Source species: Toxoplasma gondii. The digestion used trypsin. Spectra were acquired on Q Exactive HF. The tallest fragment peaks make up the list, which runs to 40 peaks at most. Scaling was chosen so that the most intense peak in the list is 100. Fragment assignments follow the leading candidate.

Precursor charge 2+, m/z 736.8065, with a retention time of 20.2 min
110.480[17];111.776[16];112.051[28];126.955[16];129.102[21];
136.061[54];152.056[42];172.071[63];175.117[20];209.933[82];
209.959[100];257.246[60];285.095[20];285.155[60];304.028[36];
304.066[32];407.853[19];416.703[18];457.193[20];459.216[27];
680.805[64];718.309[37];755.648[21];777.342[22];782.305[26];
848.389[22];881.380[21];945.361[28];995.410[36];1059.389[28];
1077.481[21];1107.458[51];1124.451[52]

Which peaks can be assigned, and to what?
y1 175.12, y3 459.22, y5 782.31, y6 945.36, b2 172.07, b3 285.16, y5-CH4SO 718.31, y7-CH4SO 995.41, y8-CH4SO 1124.45

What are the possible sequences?
  NGLENYC[Carbamidomethyl]YHM[Oxidation]R | very high, 99%

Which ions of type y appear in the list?
y1, y3, y5 and y6.